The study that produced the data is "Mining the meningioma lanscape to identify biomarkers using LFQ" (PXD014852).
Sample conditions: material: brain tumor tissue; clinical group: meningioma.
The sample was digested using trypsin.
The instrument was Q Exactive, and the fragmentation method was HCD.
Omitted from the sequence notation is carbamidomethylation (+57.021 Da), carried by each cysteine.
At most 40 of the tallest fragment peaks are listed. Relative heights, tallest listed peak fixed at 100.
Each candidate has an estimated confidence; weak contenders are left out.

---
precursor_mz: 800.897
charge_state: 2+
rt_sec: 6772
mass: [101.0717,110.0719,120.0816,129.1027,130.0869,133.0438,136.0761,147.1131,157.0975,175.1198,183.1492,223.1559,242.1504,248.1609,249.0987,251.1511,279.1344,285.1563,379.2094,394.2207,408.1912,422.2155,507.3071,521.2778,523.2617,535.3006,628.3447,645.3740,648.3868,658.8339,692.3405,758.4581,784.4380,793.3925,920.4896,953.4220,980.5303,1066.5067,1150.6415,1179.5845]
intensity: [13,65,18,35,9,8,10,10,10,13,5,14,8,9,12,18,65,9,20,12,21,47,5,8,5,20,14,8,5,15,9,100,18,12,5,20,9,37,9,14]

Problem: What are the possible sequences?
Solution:
* (carb)-IQHILCTGNLCTK: probable, 90%

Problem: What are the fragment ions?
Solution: 110.07 H immonium | 422.22 b3 | 1066.51 y9 | 129.10 a1 | 408.19 y3 | 535.30 b4 | 379.21 internal QHI | 953.42 y8 | 251.15 internal HI | 658.83 y11(2+) | 1179.58 y10 | 223.16 internal HI-CO | 101.07 Q immonium | 394.22 a3 | 793.39 y7 | 157.10 b1 | 147.11 y1 | 248.16 y2 | 130.09 y1-NH3 | 285.16 b2 | 692.34 y6 | 521.28 y4 | 133.04 C(cam) immonium | 507.31 a4 | 648.39 b5

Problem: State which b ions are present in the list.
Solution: b1, b2, b3, b4 and b5.

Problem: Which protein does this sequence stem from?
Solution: Vacuolar protein sorting-associated protein 29 (VPS29, Q9UBQ0), residues 31 to 43.